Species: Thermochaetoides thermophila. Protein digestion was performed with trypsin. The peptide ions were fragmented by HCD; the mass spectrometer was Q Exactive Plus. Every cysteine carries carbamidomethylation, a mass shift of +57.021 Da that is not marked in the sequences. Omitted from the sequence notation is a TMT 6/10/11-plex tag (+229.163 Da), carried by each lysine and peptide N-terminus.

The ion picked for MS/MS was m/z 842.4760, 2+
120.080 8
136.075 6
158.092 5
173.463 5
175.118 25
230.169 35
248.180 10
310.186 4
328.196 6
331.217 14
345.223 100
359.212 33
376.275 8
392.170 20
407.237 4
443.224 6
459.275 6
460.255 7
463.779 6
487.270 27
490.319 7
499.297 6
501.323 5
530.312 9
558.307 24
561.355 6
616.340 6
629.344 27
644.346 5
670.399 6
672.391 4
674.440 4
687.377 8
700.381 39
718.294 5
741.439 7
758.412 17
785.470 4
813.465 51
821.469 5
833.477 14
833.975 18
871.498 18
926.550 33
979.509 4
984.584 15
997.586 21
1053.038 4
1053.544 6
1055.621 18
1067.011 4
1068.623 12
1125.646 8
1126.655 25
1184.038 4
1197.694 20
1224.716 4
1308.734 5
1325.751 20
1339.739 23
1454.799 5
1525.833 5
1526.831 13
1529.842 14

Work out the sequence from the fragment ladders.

A precursor at m/z 842.4760 with charge 2+ means a neutral mass of 1682.937 Da.

y ladder from the C-terminus, baseline water + proton = 19.018:
y1 175.118: +156.100 = R
y3 345.223: +170.105 = a mass that would fit A + V, or G + L/I
y4 460.255: +115.032 = D
y? 616.340: +156.085 = a mass that would fit R, or G + V
y? 687.377: +71.037 = A
y? 758.412: +71.035 = A
y? 871.498: +113.086 = L/I
y? 984.584: +113.086 = L/I
y? 1055.621: +71.037 = A
y? 1126.655: +71.034 = A
y? 1197.694: +71.039 = A
y? 1325.751: +128.057 = Q
Going from the last y ion to the whole peptide (MH+): 358.19 = E with the terminal +229.16

b ladder, starting at 1.007 for a proton, read from the N-terminus:
b1 359.212: +358.205 = E with the terminal +229.16
b2 487.270: +128.058 = Q
b3 558.307: +71.037 = A
b4 629.344: +71.037 = A
b5 700.381: +71.037 = A
b6 813.465: +113.084 = L/I
b7 926.550: +113.085 = L/I
b8 997.586: +71.036 = A
b9 1068.623: +71.037 = A
b10 1125.646: +57.023 = G
b11 1224.716: +99.070 = V
b12 1339.739: +115.023 = D
Final b -> MH+ less water: 326.20 = unidentified residues

From these steps alone: EQAAALLAAGVD[170.105 Da]R. L stands for leucine or isoleucine, which have the same mass.

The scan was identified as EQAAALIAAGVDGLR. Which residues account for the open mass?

- GL: calculated 170.106, observed 170.105
Calculated mass 1682.952 Da; observed 1682.937 Da.

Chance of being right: 0.90
Fragment annotation: 175.118 y1, 345.223 y3, 460.255 y4, 616.340 y6, 687.377 y7, 758.412 y8, 871.498 y9, 984.584 y10, 1055.621 y11, 1126.655 y12, 1197.694 y13, 1325.751 y14, 359.212 b1, 487.270 b2, 558.307 b3, 629.344 b4, 700.381 b5, 813.465 b6, 926.550 b7, 997.586 b8, 1068.623 b9, 1125.646 b10, 1224.716 b11, 1339.739 b12, 158.092 y1-17, 328.196 y3-17, 443.224 y4-17, 1308.734 y14-17, 331.217 a1, 459.275 a2, 530.312 a3, 672.391 a5, 785.470 a6, 833.477 p-18(2+), 833.975 p-17(2+), 230.169 whole tag